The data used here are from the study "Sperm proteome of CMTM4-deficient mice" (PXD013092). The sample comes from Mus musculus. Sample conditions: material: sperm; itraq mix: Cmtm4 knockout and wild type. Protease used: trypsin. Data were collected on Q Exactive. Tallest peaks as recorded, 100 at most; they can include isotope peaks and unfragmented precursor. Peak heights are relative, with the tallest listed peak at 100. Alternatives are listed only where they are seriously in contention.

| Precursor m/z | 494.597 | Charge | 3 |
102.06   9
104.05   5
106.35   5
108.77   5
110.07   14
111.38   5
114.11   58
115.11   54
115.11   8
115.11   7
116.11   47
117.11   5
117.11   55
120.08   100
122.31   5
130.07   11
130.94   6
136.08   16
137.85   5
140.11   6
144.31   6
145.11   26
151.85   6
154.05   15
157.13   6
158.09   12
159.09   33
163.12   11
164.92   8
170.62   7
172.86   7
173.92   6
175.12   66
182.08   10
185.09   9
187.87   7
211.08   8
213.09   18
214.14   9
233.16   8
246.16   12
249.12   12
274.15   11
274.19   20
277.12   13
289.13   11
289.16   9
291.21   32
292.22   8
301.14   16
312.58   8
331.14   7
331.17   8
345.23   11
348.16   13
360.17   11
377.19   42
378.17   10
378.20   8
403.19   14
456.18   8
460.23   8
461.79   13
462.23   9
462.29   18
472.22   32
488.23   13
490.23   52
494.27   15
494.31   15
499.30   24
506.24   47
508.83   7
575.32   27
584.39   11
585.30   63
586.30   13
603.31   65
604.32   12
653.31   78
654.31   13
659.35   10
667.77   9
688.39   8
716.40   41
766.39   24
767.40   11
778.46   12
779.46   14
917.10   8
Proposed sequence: [+144.1021]-EESLLLFEAMR
Match confidence: 0.99
Runners-up: -
Share of listed intensity explained: 66%; Bond coverage: 9 of 10; Protein: Glutamine--tRNA ligase (Qars1, Q8BML9)
Peak assignments:
102.06,immonium E
104.05,immonium M
114.11,reporter
115.11,reporter
115.11,reporter
115.11,reporter
116.11,reporter
117.11,reporter
117.11,reporter
120.08,immonium F
145.11,cleaved tag
158.09,y1-NH3+
175.12,y1+
246.16,a1+
249.12,internal-FE-CO
274.15,b1+
277.12,internal-FE
289.13,y2-NH3+
348.16,internal-FEA
360.17,y3-NH3+
377.19,y3+
378.20,y3+ isotope
403.19,b2+
462.23,a3+
472.22,b3-H2O+
488.23,y4-H2O+
490.23,b3+
506.24,y4+
575.32,a4+
585.30,b4-H2O+
586.30,b4-H2O+ isotope
603.31,b4+
604.32,b4+ isotope
653.31,y5+
654.31,y5+ isotope
716.40,b5+
766.39,y6+
767.40,y6+ isotope